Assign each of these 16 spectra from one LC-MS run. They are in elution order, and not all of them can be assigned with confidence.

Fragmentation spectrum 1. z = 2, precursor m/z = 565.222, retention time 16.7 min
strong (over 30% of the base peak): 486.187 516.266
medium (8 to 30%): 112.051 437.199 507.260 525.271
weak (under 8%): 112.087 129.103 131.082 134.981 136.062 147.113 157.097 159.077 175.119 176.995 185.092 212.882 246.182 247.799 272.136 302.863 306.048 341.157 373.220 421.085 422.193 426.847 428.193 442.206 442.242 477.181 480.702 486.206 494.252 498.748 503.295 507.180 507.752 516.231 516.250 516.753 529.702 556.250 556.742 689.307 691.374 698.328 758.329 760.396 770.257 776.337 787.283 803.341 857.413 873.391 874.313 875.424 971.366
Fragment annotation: [(175.119, "y1 +R"), (373.220, "y3 +PT"), (787.283, "y6 +C[+57.0215]SS[+79.9663]"), (874.313, "y7 +S"), (971.366, "y8 +P"), (486.187, "y8++"), (529.702, "y9++ +S"), (159.077, "b2 +AS"), (442.242, "y4-H3PO4"), (689.307, "y6-H3PO4"), (770.257, "y6-NH3"), (776.337, "y7-H3PO4"), (873.391, "y8-H3PO4"), (437.199, "y8-H3PO4++"), (477.181, "y8-H2O++"), (131.082, "a2"), (516.231, "precursor-H3PO4++"), (112.087, "imm. R-NH3")]
Likeliest peptide: ASPSC[+57.0215]SS[+79.9663]PTR
Confidence: 90%
Other contenders: ASPSC[+57.0215]S[+79.9663]SPTR, 5%
Mods: carbamidomethylation on C5 and phosphorylation on S7
Calculated monoisotopic mass: 1128.4271 Da
From protein: NOP protein chaperone 1 (NOPCHAP1, Q8N5I9)
Organism: Homo sapiens

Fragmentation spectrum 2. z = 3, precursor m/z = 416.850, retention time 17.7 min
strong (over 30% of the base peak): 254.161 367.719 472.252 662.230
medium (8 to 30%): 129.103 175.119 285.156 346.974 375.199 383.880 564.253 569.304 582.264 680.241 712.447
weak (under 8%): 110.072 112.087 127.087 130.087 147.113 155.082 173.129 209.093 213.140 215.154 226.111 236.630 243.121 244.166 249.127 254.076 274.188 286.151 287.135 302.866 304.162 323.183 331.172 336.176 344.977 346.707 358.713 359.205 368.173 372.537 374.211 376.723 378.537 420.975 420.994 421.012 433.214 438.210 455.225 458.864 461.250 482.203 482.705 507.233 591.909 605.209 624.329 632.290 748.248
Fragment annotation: [(175.119, "y1 +R"), (304.162, "y2 +E"), (375.199, "y3 +A"), (472.252, "y4 +P"), (236.630, "y4++"), (569.304, "y5 +P"), (285.156, "y5++"), (254.161, "b2 +RP"), (680.241, "b6"), (286.151, "y2-H2O"), (287.135, "y2-NH3"), (455.225, "y4-NH3"), (323.183, "b3-H3PO4"), (438.210, "b4-H3PO4"), (605.209, "b5-H2O"), (582.264, "b6-H3PO4"), (662.230, "b6-H2O"), (127.087, "int GP-CO"), (155.082, "int GP"), (112.087, "imm. R-NH3")]
Likeliest peptide: RPS[+79.9663]DSGPPAER
Confidence: 98%
Mods: phosphorylation on S3
Calculated monoisotopic mass: 1247.5296 Da
From protein: Rhotekin (RTKN, Q9BST9)
Organism: Homo sapiens

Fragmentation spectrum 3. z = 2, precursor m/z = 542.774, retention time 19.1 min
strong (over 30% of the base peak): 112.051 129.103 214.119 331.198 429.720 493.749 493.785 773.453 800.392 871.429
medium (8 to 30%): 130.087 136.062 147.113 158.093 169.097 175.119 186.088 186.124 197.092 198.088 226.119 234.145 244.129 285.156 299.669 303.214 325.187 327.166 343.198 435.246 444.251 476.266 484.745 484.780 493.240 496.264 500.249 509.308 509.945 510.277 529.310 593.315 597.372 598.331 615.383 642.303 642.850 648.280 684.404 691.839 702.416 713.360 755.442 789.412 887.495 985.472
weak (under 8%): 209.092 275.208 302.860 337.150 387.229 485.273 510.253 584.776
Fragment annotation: [(147.113, "y1 +K"), (275.208, "y2 +K"), (713.360, "y6"), (800.392, "y7 +S"), (871.429, "y8 +A"), (985.472, "y9 +N"), (493.240, "y9++"), (214.119, "b2 +VN"), (285.156, "b3 +A"), (129.103, "y1-H2O"), (130.087, "y1-NH3"), (615.383, "y6-H3PO4"), (702.416, "y7-H3PO4"), (773.453, "y8-H3PO4"), (387.229, "y8-H3PO4++"), (887.495, "y9-H3PO4"), (444.251, "y9-H3PO4++"), (197.092, "b2-NH3"), (186.124, "a2"), (493.785, "precursor-H3PO4++")]
Likeliest peptide: VNASASS[+79.9663]LKK
Confidence: 55%
Other contenders: VNASAS[+79.9663]SLKK, 40%
From protein: Fascin (FSCN1, Q16658)
Organism: Homo sapiens

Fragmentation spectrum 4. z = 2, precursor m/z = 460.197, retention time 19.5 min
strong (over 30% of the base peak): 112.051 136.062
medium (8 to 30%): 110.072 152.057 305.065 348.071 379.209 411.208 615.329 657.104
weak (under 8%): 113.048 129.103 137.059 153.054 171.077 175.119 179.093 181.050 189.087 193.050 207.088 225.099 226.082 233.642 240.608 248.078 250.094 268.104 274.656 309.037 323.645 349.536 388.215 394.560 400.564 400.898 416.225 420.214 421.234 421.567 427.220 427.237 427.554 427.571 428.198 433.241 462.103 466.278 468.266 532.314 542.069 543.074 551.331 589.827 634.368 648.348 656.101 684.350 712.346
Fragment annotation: [(175.119, "y1 +R"), (615.329, "y5"), (305.065, "b2 +HS[+79.9663]"), (551.331, "y5-CH4SO"), (684.350, "y6-H3PO4"), (207.088, "b2-H3PO4"), (411.208, "precursor-H3PO4++"), (428.198, "precursor-CH4SO++"), (110.072, "imm. H")]
Likeliest peptide: HS[+79.9663]PPM[+15.9949]VR
Confidence: 99%
Mods: phosphorylation on S2 and oxidation on M5
Calculated monoisotopic mass: 918.3783 Da
From protein: Phosphoribosyl pyrophosphate synthase-associated protein 2 (PRPSAP2, O60256)
Organism: Homo sapiens

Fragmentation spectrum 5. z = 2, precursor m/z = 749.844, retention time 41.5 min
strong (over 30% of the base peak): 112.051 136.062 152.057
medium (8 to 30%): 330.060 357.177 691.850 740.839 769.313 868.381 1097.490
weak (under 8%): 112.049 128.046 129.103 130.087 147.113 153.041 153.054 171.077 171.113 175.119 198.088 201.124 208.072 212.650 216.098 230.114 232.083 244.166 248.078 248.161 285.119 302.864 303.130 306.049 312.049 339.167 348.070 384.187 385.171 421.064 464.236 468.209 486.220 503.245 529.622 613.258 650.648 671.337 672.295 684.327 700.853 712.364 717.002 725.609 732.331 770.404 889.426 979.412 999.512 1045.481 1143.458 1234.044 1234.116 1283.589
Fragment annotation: [(147.113, "y1 +K"), (244.166, "y2 +P"), (769.313, "y6"), (868.381, "y7 +V"), (1097.490, "y9 +TQ"), (1283.589, "y11 +SV"), (216.098, "b2 +QS"), (303.130, "b3 +S"), (503.245, "b5 +VT"), (129.103, "y1-H2O"), (130.087, "y1-NH3"), (671.337, "y6-H3PO4"), (770.404, "y7-H3PO4"), (979.412, "y8-NH3"), (999.512, "y9-H3PO4"), (198.088, "b2-H2O"), (285.119, "b3-H2O"), (384.187, "b4-H2O"), (385.171, "b4-NH3"), (486.220, "b5-NH3"), (712.364, "b7-H2O"), (700.853, "precursor-H3PO4++"), (740.839, "precursor-H2O++")]
Likeliest peptide: QSSVTQVTEQS[+79.9663]PK
Confidence: 90%
Other contenders: QSSVTQVT[+79.9663]EQSPK, 5%
Mods: phosphorylation on S11
Calculated monoisotopic mass: 1497.6712 Da
From protein: Zinc finger protein 638 (ZNF638, Q14966)
Organism: Homo sapiens

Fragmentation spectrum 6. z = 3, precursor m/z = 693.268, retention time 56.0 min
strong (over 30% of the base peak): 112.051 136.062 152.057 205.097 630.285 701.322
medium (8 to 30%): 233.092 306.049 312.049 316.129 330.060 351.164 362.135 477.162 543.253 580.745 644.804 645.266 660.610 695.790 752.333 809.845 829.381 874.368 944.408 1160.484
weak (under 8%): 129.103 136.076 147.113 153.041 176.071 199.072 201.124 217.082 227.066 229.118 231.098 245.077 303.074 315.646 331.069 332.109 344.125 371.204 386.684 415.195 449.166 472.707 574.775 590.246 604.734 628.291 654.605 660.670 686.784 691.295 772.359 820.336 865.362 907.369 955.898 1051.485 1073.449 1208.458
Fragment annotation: [(147.113, "y1 +K"), (371.204, "y3 +SH"), (543.253, "y5 +GD"), (630.285, "y6 +S"), (315.646, "y6++"), (701.322, "y7 +A"), (351.164, "y7++"), (772.359, "y8 +A"), (386.684, "y8++"), (829.381, "y9 +G"), (415.195, "y9++"), (944.408, "y10 +D"), (472.707, "y10++"), (1073.449, "y11 +E"), (1160.484, "y12 +S"), (580.745, "y12++"), (645.266, "y13++ +E"), (695.790, "y14++ +T"), (752.333, "y15++ +L"), (809.845, "y16++ +D"), (874.368, "y17++ +E"), (955.898, "y18++ +Y"), (331.069, "b2 +S[+79.9663]Y"), (129.103, "y1-H2O"), (686.784, "y14-H2O++"), (865.362, "y17-H2O++"), (233.092, "b2-H3PO4"), (362.135, "b3-H3PO4"), (477.162, "b4-H3PO4"), (590.246, "b5-H3PO4"), (691.295, "b6-H3PO4"), (820.336, "b7-H3PO4"), (907.369, "b8-H3PO4"), (1208.458, "b11-H3PO4"), (303.074, "a2"), (660.610, "precursor-H3PO4+++"), (199.072, "int ES-H2O"), (201.124, "int DL-CO"), (217.082, "int ES"), (227.066, "int ED-H2O"), (229.118, "int DL"), (231.098, "int TE"), (245.077, "int ED"), (332.109, "int SED"), (136.076, "imm. Y")]
Likeliest peptide: S[+79.9663]YEDLTESEDGAASGDSHK
Confidence: 99%
Mods: phosphorylation on S1
Calculated monoisotopic mass: 2076.7797 Da
From protein: Vacuolar fusion protein MON1 homolog A (MON1A, Q86VX9)
Organism: Homo sapiens

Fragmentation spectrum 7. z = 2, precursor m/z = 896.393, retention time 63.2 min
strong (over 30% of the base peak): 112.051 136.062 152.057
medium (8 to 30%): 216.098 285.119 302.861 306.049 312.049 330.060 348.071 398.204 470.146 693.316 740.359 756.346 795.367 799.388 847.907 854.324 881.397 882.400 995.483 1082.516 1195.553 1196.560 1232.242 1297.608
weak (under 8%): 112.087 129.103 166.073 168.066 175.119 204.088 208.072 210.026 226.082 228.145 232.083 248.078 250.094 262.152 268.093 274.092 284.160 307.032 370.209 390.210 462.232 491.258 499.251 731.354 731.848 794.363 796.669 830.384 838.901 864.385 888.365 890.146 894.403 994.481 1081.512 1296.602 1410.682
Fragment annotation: [(175.119, "y1 +R"), (390.210, "y3 +SQ"), (491.258, "y4 +T"), (693.316, "y6 +SD"), (794.363, "y7 +T"), (881.397, "y8 +S"), (994.481, "y9 +L"), (1081.512, "y10 +S"), (1195.553, "y11 +N"), (1296.602, "y12 +T"), (216.098, "b2 +SQ"), (285.119, "b3-H3PO4"), (398.204, "b4-H3PO4"), (499.251, "b5-H3PO4"), (112.087, "imm. R-NH3"), (1082.516, "y10 iso1")]
Likeliest peptide: SQS[+79.9663]LTNSLSTSDTSQR
Confidence: 75%
Other contenders: S[+79.9663]QSLTNSLSTSDTSQR, 15%
From protein: Synapsin-3 (SYN3, O14994)
Organism: Homo sapiens

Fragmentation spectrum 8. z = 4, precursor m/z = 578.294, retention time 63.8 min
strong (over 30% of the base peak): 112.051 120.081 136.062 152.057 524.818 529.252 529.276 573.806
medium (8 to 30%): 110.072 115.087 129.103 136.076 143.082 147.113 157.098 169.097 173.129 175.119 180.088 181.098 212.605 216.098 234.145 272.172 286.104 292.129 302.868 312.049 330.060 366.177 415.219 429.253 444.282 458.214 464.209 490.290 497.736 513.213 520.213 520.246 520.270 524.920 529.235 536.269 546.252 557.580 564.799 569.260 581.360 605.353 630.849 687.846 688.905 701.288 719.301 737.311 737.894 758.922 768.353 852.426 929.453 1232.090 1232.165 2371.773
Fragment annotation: [(147.113, "y1 +K"), (234.145, "y2 +S"), (444.282, "y4 +PL"), (573.806, "y10++"), (737.894, "y13++ +SQL"), (292.129, "b2 +YQ"), (737.311, "b6"), (129.103, "y1-H2O"), (524.818, "y10-H3PO4++"), (564.799, "y10-H2O++"), (581.360, "y11-H3PO4++"), (688.905, "y13-H3PO4++"), (719.301, "b6-H2O"), (136.076, "imm. Y")]
Likeliest peptide: YQQETSVSQLPGRPKS[+79.9663]PLSK
Confidence: 90%
Mods: phosphorylation on S16
Calculated monoisotopic mass: 2309.1417 Da
From protein: Protein TANC2 (TANC2, Q9HCD6)
Organism: Homo sapiens

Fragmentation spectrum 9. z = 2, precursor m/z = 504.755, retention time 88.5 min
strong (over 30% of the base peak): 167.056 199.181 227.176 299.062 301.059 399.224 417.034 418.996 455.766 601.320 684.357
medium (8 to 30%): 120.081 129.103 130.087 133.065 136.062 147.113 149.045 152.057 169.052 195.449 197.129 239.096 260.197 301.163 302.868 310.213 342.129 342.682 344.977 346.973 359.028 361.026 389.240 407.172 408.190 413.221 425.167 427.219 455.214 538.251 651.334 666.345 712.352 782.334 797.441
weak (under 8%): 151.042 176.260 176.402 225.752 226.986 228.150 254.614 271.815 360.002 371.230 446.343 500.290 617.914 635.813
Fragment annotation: [(147.113, "y1 +K"), (260.197, "y2 +I"), (389.240, "y3 +E"), (601.320, "y5 +PD"), (301.163, "y5++"), (782.334, "y6 +T[+79.9663]"), (227.176, "b2 +LL"), (408.190, "b3 +T[+79.9663]"), (129.103, "y1-H2O"), (130.087, "y1-NH3"), (371.230, "y3-H2O"), (684.357, "y6-H3PO4"), (342.682, "y6-H3PO4++"), (797.441, "y7-H3PO4"), (399.224, "y7-H3PO4++"), (310.213, "b3-H3PO4"), (651.334, "b6-H3PO4"), (199.181, "a2"), (455.766, "precursor-H3PO4++"), (342.129, "int PDE"), (455.214, "int PDEI")]
Likeliest peptide: LLT[+79.9663]PDEIK
Confidence: 99%
Mods: phosphorylation on T3
Calculated monoisotopic mass: 1007.4940 Da
From protein: BTB/POZ domain-containing protein KCTD16 (KCTD16, Q68DU8)
Organism: Homo sapiens

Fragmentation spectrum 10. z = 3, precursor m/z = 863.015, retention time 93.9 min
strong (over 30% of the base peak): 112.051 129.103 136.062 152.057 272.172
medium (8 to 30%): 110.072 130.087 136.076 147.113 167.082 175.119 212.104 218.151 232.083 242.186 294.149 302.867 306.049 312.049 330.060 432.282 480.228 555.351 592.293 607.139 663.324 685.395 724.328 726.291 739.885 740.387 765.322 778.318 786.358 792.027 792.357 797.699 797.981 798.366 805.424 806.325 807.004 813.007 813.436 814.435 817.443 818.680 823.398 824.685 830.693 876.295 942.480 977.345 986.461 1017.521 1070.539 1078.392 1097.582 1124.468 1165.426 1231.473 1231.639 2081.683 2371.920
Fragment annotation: [(147.113, "y1 +K"), (294.149, "y2 +M[+15.9949]"), (480.228, "y3 +W"), (876.295, "y6 +NS[+79.9663]D"), (977.345, "y7 +T"), (1078.392, "y8 +T"), (1165.426, "y9 +S"), (242.186, "b2 +KI"), (555.351, "b5 +AEL"), (813.436, "b7 +EE"), (942.480, "b8 +E"), (1070.539, "b9 +Q"), (129.103, "y1-H2O"), (130.087, "y1-NH3"), (778.318, "y6-H3PO4"), (1124.468, "y10-H3PO4")]
Likeliest peptide: KIAELEEEQS[+79.9663]QGSTTNS[+79.9663]DWM[+15.9949]K
Confidence: 98%
Mods: phosphorylation on S10, phosphorylation on S17 and oxidation on M20
Calculated monoisotopic mass: 2586.0234 Da
From protein: Microtubule-associated protein 1B (MAP1B, P46821)
Organism: Homo sapiens

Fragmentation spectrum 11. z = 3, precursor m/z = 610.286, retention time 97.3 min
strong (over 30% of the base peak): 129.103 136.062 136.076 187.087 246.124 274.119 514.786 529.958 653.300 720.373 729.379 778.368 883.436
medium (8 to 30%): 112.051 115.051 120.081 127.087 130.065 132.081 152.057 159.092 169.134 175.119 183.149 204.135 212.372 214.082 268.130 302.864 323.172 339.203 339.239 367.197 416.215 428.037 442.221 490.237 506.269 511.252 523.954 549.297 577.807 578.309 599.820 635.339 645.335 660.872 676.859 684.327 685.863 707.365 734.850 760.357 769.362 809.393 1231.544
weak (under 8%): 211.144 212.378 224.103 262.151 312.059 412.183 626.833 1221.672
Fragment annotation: [(175.119, "y1 +R"), (514.786, "y9++"), (684.327, "y12++ +ATS[+79.9663]"), (734.850, "y13++ +T"), (490.237, "y13+++"), (778.368, "y14++ +S"), (274.119, "b2 +SW"), (506.269, "y9-NH3++"), (549.297, "y10-H3PO4++"), (599.820, "y11-H3PO4++"), (635.339, "y12-H3PO4++"), (685.863, "y13-H3PO4++"), (729.379, "y14-H3PO4++"), (769.362, "y14-H2O++"), (246.124, "a2"), (120.081, "imm. F"), (159.092, "imm. W")]
Likeliest peptide: SWSTATS[+79.9663]PLGGERPFR
Confidence: 90%
Mods: phosphorylation on S7
Calculated monoisotopic mass: 1827.8305 Da
From protein: LIM and calponin homology domains-containing protein 1 (LIMCH1, Q9UPQ0)
Organism: Homo sapiens

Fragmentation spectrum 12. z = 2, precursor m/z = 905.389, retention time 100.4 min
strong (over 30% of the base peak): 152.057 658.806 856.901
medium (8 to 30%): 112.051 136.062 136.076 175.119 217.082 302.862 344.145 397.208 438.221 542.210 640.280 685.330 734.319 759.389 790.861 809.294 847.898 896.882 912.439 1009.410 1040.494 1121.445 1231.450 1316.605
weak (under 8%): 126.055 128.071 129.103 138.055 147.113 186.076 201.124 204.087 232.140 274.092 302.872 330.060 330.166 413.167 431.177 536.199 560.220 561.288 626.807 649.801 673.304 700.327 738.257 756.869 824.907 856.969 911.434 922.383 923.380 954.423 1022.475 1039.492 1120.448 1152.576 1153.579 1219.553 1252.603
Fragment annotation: [(175.119, "y1 +R"), (232.140, "y2 +G"), (536.199, "y4 +HS[+79.9663]"), (738.257, "y6 +SD"), (809.294, "y7 +A"), (922.383, "y8 +L"), (1009.410, "y9 +S"), (344.145, "b3 +DDI"), (431.177, "b4 +S"), (560.220, "b5 +E"), (673.304, "b6 +I"), (438.221, "y4-H3PO4"), (640.280, "y6-H3PO4"), (911.434, "y9-H3PO4"), (1039.492, "y10-H3PO4"), (1120.448, "y10-NH3"), (1152.576, "y11-H3PO4"), (413.167, "b4-H2O"), (542.210, "b5-H2O"), (330.166, "int ISE"), (923.380, "y8 iso1"), (1153.579, "y11-H3PO4 iso1")]
Likeliest peptide: DDISEIQSLASDHS[+79.9663]GR
Confidence: 98%
Mods: phosphorylation on S14
Calculated monoisotopic mass: 1808.7578 Da
From protein: Tight junction protein 1 (TJP1, Q07157)
Organism: Homo sapiens

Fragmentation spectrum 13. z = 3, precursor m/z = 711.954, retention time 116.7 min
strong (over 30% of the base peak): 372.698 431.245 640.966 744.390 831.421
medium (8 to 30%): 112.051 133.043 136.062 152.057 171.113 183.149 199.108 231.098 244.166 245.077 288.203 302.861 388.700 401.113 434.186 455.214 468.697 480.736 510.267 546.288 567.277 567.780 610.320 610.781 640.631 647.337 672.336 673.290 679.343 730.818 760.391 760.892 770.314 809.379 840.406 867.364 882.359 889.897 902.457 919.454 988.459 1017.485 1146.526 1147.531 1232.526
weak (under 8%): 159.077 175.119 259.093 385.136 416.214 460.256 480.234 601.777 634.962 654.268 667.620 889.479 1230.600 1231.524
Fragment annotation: [(244.166, "y2 +PK"), (770.314, "y6"), (867.364, "y7 +P"), (434.186, "y7++"), (259.093, "b2 +EE"), (460.256, "y4-H3PO4"), (672.336, "y6-H3PO4"), (468.697, "y8-H3PO4++"), (809.379, "y14-H3PO4++"), (401.113, "b3-H2O"), (654.268, "b5-H2O"), (882.359, "b7-H2O"), (231.098, "a2"), (133.043, "imm. C(cam)")]
Likeliest peptide: EEC[+57.0215]PRPMSIS[+79.9663]PPDFS[+79.9663]PK
Confidence: 85%
Mods: carbamidomethylation on C3, phosphorylation on S10 and phosphorylation on S15
Calculated monoisotopic mass: 2132.8349 Da
From protein: Microtubule-associated protein 1B (MAP1B, P46821)
Organism: Homo sapiens

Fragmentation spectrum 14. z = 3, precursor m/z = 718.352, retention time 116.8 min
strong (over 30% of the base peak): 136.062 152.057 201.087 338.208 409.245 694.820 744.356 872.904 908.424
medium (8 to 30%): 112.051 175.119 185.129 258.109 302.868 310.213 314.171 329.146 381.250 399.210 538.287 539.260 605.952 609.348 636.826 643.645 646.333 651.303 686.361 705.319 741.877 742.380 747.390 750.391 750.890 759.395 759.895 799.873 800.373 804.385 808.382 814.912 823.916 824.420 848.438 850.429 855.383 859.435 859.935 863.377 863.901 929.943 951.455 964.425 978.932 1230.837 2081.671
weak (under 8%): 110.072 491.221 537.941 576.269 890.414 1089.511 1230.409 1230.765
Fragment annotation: [(175.119, "y1 +R"), (399.210, "y3 +HS"), (609.348, "y5 +PL"), (863.377, "y7 +SS[+79.9663]"), (964.425, "y8 +T"), (539.260, "y9++ +I"), (651.303, "y11++ +SH"), (694.820, "y12++ +S"), (744.356, "y13++ +V"), (808.382, "y14++ +Q"), (872.904, "y15++ +E"), (908.424, "y16++ +A"), (605.952, "y16+++"), (643.645, "y17+++ +L"), (338.208, "b3 +[-17.0265]-QLL"), (409.245, "b4 +A"), (538.287, "b5 +E"), (759.395, "y14-H3PO4++"), (799.873, "y14-NH3++"), (823.916, "y15-H3PO4++"), (863.901, "y15-H2O++"), (859.435, "y16-H3PO4++"), (310.213, "a3"), (381.250, "a4"), (185.129, "int LA"), (201.087, "int AE"), (258.109, "int EQ"), (314.171, "int LAE"), (329.146, "int AEQ"), (110.072, "imm. H"), (759.895, "y14-H3PO4++ iso1"), (800.373, "y14-NH3++ iso1"), (824.420, "y15-H3PO4++ iso1"), (859.935, "y16-H3PO4++ iso1")]
Likeliest peptide: [-17.0265]-QLLAEQVSSHITSS[+79.9663]PLHSR
Confidence: 85%
Other contenders: [-17.0265]-QLLAEQVSSHITS[+79.9663]SPLHSR, 15%
Mods: cyclisation to pyroglutamate on the N-terminus and phosphorylation on S14
Calculated monoisotopic mass: 2152.0314 Da
From protein: Syntaxin-16 (STX16, O14662)
Organism: Homo sapiens

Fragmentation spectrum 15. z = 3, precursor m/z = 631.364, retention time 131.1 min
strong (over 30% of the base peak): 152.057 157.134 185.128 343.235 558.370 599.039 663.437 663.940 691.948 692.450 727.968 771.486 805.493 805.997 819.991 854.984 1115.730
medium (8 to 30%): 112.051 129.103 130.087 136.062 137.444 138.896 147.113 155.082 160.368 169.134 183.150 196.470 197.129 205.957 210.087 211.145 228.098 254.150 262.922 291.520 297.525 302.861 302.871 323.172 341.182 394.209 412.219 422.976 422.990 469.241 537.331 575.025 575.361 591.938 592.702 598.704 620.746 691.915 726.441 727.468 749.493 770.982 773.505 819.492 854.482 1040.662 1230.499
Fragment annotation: [(147.113, "y1 +K"), (343.235, "y3 +PV"), (749.493, "y7"), (1115.730, "y10 +PIR"), (558.370, "y10++"), (663.437, "y12++ +PI"), (691.948, "y13++ +G"), (727.468, "y14++ +A"), (770.982, "y15++ +S"), (854.482, "y16++ +S[+79.9663]"), (185.128, "b2 +AL"), (129.103, "y1-H2O"), (130.087, "y1-NH3"), (805.493, "y16-H3PO4++"), (254.150, "b3-H3PO4"), (341.182, "b4-H3PO4"), (412.219, "b5-H3PO4"), (469.241, "b6-H3PO4"), (726.441, "b15-H3PO4++"), (157.134, "a2"), (598.704, "precursor-H3PO4+++"), (663.940, "y12++ iso1"), (692.450, "y13++ iso1"), (805.997, "y16-H3PO4++ iso1")]
Likeliest peptide: ALS[+79.9663]SAGPIPIRPPIVPVK
Confidence: 95%
Mods: phosphorylation on S3
Calculated monoisotopic mass: 1891.0696 Da
From protein: Protein MTSS 2 (MTSS2, Q765P7)
Organism: Homo sapiens

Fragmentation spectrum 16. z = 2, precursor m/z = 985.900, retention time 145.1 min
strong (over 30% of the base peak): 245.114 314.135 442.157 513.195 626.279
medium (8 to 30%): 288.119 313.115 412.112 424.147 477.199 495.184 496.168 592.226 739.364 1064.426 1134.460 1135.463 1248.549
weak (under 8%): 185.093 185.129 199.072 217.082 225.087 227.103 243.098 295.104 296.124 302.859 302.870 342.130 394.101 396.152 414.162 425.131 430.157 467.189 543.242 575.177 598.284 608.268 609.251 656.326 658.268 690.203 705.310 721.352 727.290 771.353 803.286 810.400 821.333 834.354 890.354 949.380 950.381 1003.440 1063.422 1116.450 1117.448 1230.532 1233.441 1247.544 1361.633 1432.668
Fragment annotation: [(245.114, "y2 +PE"), (412.112, "y3 +S[+79.9663]"), (575.177, "y4 +Y"), (690.203, "y5 +D"), (803.286, "y6 +L"), (313.115, "b3 +[-17.0265]-QNS"), (442.157, "b4 +E"), (513.195, "b5 +A"), (626.279, "b6 +L"), (739.364, "b7 +I"), (810.400, "b8 +A"), (227.103, "y2-H2O"), (314.135, "y3-H3PO4"), (394.101, "y3-H2O"), (477.199, "y4-H3PO4"), (592.226, "y5-H3PO4"), (705.310, "y6-H3PO4"), (834.354, "y7-H3PO4"), (949.380, "y8-H3PO4"), (1063.422, "y9-H3PO4"), (1134.460, "y10-H3PO4"), (1247.544, "y11-H3PO4"), (295.104, "b3-H2O"), (424.147, "b4-H2O"), (425.131, "b4-NH3"), (495.184, "b5-H2O"), (496.168, "b5-NH3"), (608.268, "b6-H2O"), (609.251, "b6-NH3"), (721.352, "b7-H2O"), (414.162, "a4"), (598.284, "a6"), (185.129, "int AL"), (199.072, "int SE-H2O"), (217.082, "int SE"), (288.119, "int SEA"), (430.157, "int ANDE"), (1135.463, "y10-H3PO4 iso1")]
Likeliest peptide: [-17.0265]-QNSEALIANDELDYS[+79.9663]PE
Confidence: 99%
Mods: cyclisation to pyroglutamate on the N-terminus and phosphorylation on S15
Calculated monoisotopic mass: 1969.7830 Da
From protein: Solute carrier family 7 member 14 (SLC7A14, Q8TBB6)
Organism: Homo sapiens

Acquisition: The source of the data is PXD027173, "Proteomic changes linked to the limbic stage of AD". Biological source: Homo sapiens. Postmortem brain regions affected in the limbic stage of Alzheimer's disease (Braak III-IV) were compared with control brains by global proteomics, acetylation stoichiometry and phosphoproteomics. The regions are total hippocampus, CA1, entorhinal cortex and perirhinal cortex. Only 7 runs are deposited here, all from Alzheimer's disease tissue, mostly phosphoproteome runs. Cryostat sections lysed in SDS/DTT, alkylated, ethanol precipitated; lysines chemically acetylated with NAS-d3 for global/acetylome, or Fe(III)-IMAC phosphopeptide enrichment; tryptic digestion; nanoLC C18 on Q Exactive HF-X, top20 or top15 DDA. Sample conditions: material: brain tissue, entorhinal cortex; clinical group: Alzheimer's disease (Braak stage III-IV); extract: Fe(III)-IMAC phosphopeptide enrichment. The protease here was trypsin. Fragmented using HCD.